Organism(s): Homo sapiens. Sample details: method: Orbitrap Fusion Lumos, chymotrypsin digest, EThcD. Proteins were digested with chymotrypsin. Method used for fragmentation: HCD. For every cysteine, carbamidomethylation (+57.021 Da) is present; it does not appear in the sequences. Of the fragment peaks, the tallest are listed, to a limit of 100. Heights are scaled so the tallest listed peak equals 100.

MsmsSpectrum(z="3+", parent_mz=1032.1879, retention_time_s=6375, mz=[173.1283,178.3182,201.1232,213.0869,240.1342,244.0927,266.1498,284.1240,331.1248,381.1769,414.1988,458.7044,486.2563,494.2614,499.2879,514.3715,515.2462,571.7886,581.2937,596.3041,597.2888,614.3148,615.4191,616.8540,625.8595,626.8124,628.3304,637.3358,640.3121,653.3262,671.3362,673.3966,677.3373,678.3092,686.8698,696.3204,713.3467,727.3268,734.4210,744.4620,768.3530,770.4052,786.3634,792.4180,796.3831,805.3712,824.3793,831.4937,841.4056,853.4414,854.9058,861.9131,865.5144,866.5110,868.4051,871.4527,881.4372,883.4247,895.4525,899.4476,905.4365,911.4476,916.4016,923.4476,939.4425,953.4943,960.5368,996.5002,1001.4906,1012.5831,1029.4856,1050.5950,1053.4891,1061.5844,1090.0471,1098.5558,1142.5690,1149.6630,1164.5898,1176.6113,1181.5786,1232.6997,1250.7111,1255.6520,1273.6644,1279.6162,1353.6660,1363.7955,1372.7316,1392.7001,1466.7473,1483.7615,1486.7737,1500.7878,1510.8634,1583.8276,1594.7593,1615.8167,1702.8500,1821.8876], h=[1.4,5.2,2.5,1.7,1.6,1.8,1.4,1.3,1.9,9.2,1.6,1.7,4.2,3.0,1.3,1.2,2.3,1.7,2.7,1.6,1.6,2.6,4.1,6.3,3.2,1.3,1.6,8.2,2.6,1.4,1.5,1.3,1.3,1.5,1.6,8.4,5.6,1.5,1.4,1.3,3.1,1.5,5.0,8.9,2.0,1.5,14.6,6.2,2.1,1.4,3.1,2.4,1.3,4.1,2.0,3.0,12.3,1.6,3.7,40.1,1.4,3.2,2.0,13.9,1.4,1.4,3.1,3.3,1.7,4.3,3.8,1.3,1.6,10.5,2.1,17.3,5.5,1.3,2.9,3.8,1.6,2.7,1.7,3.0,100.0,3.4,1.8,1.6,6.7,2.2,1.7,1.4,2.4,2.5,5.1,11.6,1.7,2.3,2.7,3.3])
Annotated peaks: y4 (514.3715) | y5 +T (615.4191) | y6 +E (744.4620) | y7 +S (831.4937) | y8 +E (960.5368) | y9 +T (1061.5844) | y10 +D (1176.6113) | y11 +P (1273.6644) | y11^2 (637.3358) | y12 +V (1372.7316) | y12^2 (686.8698) | y13 +Q (1500.7878) | y14 +D (1615.8167) | y15 +S (1702.8500) | y20^2 (1098.5558) | b4 (414.1988) | b6 +KE (671.3362) | b7 +D (786.3634) | b8 +I (899.4476) | b9 +P (996.5002) | b11 +PA (1164.5898) | b12 +D (1279.6162) | b12^2 (640.3121) | b13 +L (1392.7001) | b15 +SD (1594.7593) | b16^2 +Q (861.9131) | b17 +V (1821.8876) | b17^2 (911.4476) | y11-18 (1255.6520) | y11-18^2 (628.3304) | y13-17 (1483.7615) | y20-17^2 (1090.0471) | b6-18 (653.3262) | b7-18 (768.3530) | b8-18 (881.4372) | a8 (871.4527) | internal LS-28 (173.1283) | internal LS (201.1232) | internal PD (213.0869) | internal DQ (244.0927) | internal PPA (266.1498) | internal PAD (284.1240) | internal SDQ (331.1248) | internal PPAD (381.1769) | internal KEDI (486.2563) | internal PPADL (494.2614) | internal PPADLS (581.2937)
Interpretation: EGVQKEDIPPADLSDQVPDTESETRILL
Match confidence: 99%
Modified residues: none
Elemental formula: C132H216N34O51
Error: +2.1 ppm
Explained intensity: 64%
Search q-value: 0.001
Source protein: Complement C3 (C3, P01024)
Observed mass: 3093.542 Da
Order taken from the database: E1-Q4, K5-E6, P10-A11, R25-L28